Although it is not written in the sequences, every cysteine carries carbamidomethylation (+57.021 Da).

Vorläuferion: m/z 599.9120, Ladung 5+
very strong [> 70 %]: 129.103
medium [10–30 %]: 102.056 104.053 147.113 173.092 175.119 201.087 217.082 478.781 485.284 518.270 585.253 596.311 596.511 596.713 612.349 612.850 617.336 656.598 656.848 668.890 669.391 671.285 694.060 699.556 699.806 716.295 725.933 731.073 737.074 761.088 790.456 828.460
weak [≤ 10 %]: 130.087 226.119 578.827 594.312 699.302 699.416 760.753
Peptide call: [Acetyl]-SDKPDMAEIEKFDKSKLKKTETQEK [low]
What each peak is:
a1 102.056
M immonium 104.053
y1-H2O 129.103
y1-NH3 130.087
y1 147.113
a2 217.082
b5 585.253
p-H2O^5 596.311
p-NH3^5 596.511
p-NH3^5 isotope 596.713
y17+++ 694.060
b6 716.295
y18+++ 737.074
y19+++ 760.753
y19+++ isotope 761.088

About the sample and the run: Derived from Homo sapiens. Sample conditions: strain: K562; material: cytoplasmic fraction; extract: total protein; method: nanoLC-MS/MS Q Exactive Plus, data-dependent. The digest was prepared with trypsin. Note that fragmentation was by HCD.